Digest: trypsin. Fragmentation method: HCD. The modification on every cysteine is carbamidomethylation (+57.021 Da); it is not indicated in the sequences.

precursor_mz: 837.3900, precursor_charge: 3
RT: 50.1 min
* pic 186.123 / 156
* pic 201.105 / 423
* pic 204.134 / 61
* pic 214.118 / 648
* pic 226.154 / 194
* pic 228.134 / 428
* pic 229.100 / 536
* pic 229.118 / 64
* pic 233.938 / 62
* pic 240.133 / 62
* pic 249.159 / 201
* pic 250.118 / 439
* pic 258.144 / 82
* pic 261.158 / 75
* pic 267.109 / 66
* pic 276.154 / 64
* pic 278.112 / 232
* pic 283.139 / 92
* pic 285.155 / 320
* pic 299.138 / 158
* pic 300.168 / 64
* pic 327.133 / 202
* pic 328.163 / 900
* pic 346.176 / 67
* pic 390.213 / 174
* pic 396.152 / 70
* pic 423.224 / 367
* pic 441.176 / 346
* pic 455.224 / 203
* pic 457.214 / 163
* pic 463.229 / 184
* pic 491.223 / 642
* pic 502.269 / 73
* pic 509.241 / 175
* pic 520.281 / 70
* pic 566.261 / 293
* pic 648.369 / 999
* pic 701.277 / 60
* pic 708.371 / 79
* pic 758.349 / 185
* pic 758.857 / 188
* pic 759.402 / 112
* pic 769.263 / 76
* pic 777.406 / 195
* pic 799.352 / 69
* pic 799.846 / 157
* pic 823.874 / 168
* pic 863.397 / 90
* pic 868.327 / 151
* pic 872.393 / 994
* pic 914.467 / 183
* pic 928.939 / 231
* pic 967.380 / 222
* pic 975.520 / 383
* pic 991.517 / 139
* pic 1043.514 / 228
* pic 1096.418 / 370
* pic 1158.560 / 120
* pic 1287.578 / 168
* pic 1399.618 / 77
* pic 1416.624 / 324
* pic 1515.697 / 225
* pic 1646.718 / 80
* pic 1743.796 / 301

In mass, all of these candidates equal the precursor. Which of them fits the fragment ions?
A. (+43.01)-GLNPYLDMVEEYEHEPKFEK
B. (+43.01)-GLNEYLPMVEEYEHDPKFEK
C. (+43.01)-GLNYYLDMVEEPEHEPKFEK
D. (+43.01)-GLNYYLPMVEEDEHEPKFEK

Chosen: D ((+43.01)-GLNYYLPMVEEDEHEPKFEK). The number of matched b and y ions is 8 for A, 5 for B, 12 for C and 19 for D.

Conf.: very strong
Matched peaks:
- a2, 186.12
- internal PM-CO, 201.11
- b2, 214.12
- internal PK, 226.15
- internal LN, 228.13
- internal PM, 229.10
- internal VE, 229.12
- internal NY-CO, 250.12
- y2-H2O, 258.14
- internal EH, 267.11
- y2, 276.15
- internal NY, 278.11
- internal YY-CO, 299.14
- a3, 300.17
- internal YY, 327.13
- b3, 328.16
- internal EHE, 396.15
- y3, 423.22
- internal NYY, 441.18
- internal PMVE, 457.21
- a4, 463.23
- b4, 491.22
- internal EPKF, 502.27
- y5, 648.37
- internal PMVEED, 701.28
- y12^2+, 758.35
- y12^2+ isotope, 758.86
- y6-H2O, 759.40
- y6, 777.41
- y13^2+, 823.87
- y14-H2O^2+, 863.40
- y14^2+, 872.39
- y7, 914.47
- y15^2+, 928.94
- y8, 1043.51
- y9, 1158.56
- y10, 1287.58
- y11-NH3, 1399.62
- y11, 1416.62
- y12, 1515.70
- y13, 1646.72
- y14, 1743.80